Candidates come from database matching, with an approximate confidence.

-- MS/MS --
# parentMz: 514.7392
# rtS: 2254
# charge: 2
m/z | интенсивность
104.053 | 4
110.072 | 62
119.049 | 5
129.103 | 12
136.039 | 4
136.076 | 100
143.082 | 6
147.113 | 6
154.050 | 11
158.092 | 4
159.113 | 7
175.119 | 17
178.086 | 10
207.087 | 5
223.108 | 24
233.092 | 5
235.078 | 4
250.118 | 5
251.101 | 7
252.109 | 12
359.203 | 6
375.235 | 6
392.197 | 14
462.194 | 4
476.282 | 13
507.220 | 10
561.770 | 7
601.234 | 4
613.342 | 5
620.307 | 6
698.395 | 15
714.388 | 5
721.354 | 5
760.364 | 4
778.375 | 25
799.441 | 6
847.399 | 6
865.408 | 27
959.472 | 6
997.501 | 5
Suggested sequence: YSGTLDC[+71.0371]AK (prob. 0.75)
Peak assignments:
* 129.103 = y1-H2O
* 136.076 = Imm-Y
* 147.113 = y1
* 223.108 = a2
* 233.092 = b2-H2O
* 251.101 = b2
* 392.197 = y3
* 507.220 = y4
* 620.307 = y5
* 721.354 = y6
* 760.364 = y7-H2O
* 778.375 = y7
* 847.399 = y8-H2O
* 865.408 = y8

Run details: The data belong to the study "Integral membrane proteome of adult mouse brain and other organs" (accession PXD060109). Organism(s): Mus musculus. Sample conditions: genotype: wild type; material: heart; extract: integral membrane fraction (carbonate-extracted); time: adult. The proteins were cleaved with trypsin.